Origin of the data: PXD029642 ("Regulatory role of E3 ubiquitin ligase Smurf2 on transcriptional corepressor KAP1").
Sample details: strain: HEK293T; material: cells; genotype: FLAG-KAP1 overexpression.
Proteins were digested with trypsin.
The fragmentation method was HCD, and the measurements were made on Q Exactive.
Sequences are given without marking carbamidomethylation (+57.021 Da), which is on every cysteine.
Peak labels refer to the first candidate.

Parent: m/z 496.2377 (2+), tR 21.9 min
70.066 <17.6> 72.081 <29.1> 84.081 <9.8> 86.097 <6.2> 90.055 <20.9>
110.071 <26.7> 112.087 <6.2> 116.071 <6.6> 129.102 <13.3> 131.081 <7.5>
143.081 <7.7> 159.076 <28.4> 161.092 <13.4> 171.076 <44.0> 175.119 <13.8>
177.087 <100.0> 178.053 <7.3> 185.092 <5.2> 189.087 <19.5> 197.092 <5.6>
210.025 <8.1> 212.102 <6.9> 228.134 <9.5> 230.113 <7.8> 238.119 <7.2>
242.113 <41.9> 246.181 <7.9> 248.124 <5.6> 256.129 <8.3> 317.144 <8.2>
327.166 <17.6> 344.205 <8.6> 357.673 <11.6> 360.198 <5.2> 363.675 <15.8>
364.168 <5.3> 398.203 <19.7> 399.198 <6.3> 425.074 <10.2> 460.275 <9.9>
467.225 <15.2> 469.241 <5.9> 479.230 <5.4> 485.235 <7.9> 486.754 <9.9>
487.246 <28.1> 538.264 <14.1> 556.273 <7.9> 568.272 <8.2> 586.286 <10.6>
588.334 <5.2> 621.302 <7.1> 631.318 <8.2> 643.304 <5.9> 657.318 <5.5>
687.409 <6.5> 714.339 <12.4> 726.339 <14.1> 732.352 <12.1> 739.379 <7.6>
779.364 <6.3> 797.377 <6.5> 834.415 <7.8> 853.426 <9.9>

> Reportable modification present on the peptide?
No.

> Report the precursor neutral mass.
It is 990.461 Da, since (m/z − 1.00728) × 2 gives that value.

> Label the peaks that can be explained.
- 70.066: P immonium
- 90.055: y1
- 143.081: internal AA
- 159.076: y2-H2O
- 161.092: a2
- 171.076: b2-H2O
- 177.087: y2
- 185.092: internal PS
- 189.087: b2
- 230.113: y3-H2O
- 238.119: internal APS-H2O
- 242.113: b3-H2O
- 248.124: y3
- 256.129: internal APS
- 317.144: y4-H2O
- 327.166: internal APSA
- 398.203: internal PSAAA
- 485.235: internal PSAAAS
- 568.272: b7-H2O
- 586.286: b7
- 657.318: b8
- 714.339: y9-H2O
- 726.339: b9-H2O
- 732.352: y9
- 797.377: b10-H2O

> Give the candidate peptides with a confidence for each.
STAPSAAASASA (near certain)

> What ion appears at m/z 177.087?
What appears at m/z 177.087 is y2, namely the last 2 residues (SA), charge 1+.

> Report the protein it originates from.
Transcription intermediary factor 1-beta (TRIM28, Q13263), residues 33 to 44.